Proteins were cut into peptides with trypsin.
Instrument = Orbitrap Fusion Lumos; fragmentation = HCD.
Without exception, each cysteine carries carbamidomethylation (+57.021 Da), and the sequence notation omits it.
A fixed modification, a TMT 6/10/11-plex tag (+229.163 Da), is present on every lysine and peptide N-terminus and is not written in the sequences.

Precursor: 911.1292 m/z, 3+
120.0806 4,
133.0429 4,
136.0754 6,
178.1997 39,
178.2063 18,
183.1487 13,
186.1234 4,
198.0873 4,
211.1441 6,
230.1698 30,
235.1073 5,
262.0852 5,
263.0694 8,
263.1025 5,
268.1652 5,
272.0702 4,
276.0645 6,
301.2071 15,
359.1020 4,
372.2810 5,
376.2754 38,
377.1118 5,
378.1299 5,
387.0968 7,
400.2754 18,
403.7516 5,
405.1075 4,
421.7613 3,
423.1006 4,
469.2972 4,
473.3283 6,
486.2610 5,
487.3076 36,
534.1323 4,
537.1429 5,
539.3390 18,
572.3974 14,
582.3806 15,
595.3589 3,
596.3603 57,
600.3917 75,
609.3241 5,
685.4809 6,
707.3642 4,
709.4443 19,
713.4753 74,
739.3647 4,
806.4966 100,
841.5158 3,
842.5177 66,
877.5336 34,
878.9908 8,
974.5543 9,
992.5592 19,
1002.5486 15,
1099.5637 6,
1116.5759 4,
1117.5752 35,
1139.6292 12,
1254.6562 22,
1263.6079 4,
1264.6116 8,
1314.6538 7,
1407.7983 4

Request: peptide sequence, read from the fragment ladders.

Precursor at m/z 911.1292 and 3+, hence neutral mass 2730.366 Da.

Take water plus a proton (19.018) as the start and read the y series from the C-terminus:
y1 376.2754: +357.2576 = K(+229.16)
y2 539.3390: +163.0636 = Y
y3 596.3603: +57.0213 = G
y4 709.4443: +113.0840 = L/I
y5 806.4966: +97.0523 = P
y6 877.5336: +71.0370 = A
y7 992.5592: +115.0256 = D
y8 1139.6292: +147.0700 = F
y9 1254.6562: +115.0270 = D
From the last y ion to the whole peptide (MH+): 1476.72 = residues not identified by this step

b series | from N-terminus | start H+ (1.007):
b1 301.2071: +300.1998 = A with the terminal +229.16
b2 400.2754: +99.0683 = V
b3 487.3076: +87.0322 = S
b4 600.3917: +113.0841 = L/I
b5 713.4753: +113.0836 = L/I
b6 842.5177: +129.0424 = E
b7 1002.5486: +160.0309 = C(+57.02)
b8 1117.5752: +115.0266 = D
b9 1264.6116: +147.0364 = M(+15.99)

Between the cleavages of b 1264.6116 and y 1254.6562, by the precursor mass: 213.11 = possibly G + R, or N + V

From these steps alone: AVSLLECDM(ox)<213.11>DFDAPLGYK. Mass does not tell L from I, so L stands for either.

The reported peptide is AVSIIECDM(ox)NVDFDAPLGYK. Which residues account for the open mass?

213.11 = NV (calculated 213.111)
Its calculated mass is 2730.365 Da, and the precursor gives 2730.366.

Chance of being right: 99%
Assignments:
y5 806.4966
b4 600.3917
b5 713.4753
b6 842.5177
y3 596.3603
y1 376.2754
b3 487.3076
b8 1117.5752
y6 877.5336
cleaved tag 230.1698
y9 1254.6562
y7 992.5592
y4 709.4443
y2 539.3390
b2 400.2754
b4-H2O 582.3806
b1 301.2071
b7 1002.5486
a4 572.3974
PL-CO internal 183.1487
y8 1139.6292
y7-H2O 974.5543
DM(ox) internal 263.0694
b9 1264.6116
b10-CH4SO 1314.6538
ECD-H2O internal 387.0968
CD internal 276.0645
PL internal 211.1441
a5 685.4809
imm(Y) 136.0754
b8-H2O 1099.5637
DFD internal 378.1299
M(ox)N internal 262.0852
CDM(ox)N internal 537.1429
y5++ 403.7516
DF-CO internal 235.1073
a2 372.2810
DF internal 263.1025
DM(ox)N internal 377.1118
PLG internal 268.1652
b3-H2O 469.2972
CDM(ox) internal 423.1006
imm(F) 120.0806
ECD internal 405.1075
imm(C(cam)) 133.0429